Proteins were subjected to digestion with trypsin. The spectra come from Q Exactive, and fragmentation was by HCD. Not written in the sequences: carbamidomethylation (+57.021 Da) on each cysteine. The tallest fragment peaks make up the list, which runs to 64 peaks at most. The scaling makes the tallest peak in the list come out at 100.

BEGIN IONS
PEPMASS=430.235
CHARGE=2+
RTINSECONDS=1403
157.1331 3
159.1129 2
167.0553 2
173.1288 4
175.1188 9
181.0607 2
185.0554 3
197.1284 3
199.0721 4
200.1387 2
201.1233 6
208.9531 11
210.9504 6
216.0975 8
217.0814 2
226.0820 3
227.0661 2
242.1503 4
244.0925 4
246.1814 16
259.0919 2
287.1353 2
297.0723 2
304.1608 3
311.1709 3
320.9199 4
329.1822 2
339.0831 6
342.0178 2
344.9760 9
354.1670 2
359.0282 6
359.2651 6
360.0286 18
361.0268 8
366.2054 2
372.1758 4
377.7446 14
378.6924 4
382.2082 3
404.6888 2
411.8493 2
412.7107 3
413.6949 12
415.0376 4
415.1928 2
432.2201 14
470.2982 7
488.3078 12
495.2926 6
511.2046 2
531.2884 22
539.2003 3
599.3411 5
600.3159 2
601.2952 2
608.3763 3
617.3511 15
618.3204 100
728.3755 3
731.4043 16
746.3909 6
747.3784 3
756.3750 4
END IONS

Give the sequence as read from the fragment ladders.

The precursor's neutral mass is 858.455 Da, given m/z 430.235 and charge 2+.

The y-ion series, read from the C-terminus, with a start of 19.018 (water plus a proton):
y1 175.1188: +156.1010 = R
y2 304.1608: +129.0420 = E
y3 432.2201: +128.0593 = Q
y4 531.2884: +99.0683 = V
y5 618.3204: +87.0320 = S
y6 731.4043: +113.0839 = L/I
Mass difference, last y ion to MH+: 128.06 = a gap consistent with Q, or A + G

Stepping through the b ions from the N-terminus, beginning from a proton (1.007):
b ion 242.1503: +241.1430 = a gap consistent with L/I + Q
b ion 329.1822: +87.0319 = S

Sequence with mass gaps: <gap 128.06>LSVQER. L is written for L/I.

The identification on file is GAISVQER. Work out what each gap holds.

GA weighs 128.059, for the gap of 128.06.
Its calculated mass is 858.456 Da, and the precursor gives 858.455.

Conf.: firm, 99%
Fragment ions: 175.1188 [y1], 304.1608 [y2], 432.2201 [y3], 531.2884 [y4], 618.3204 [y5], 731.4043 [y6], 366.2054 [y6(2+)], 242.1503 [b3], 329.1822 [b4], 287.1353 [y2-17], 415.1928 [y3-17], 600.3159 [y5-18], 601.2952 [y5-17], 311.1709 [b4-18], 173.1288 [internal IS-28], 201.1233 [internal IS]
Apparently also in the isolation window: NEEELVK [z=2] - 244.0925 [b2], 246.1814 [y2], 359.2651 [y3], 488.3078 [y4], 617.3511 [y5], 746.3909 [y6]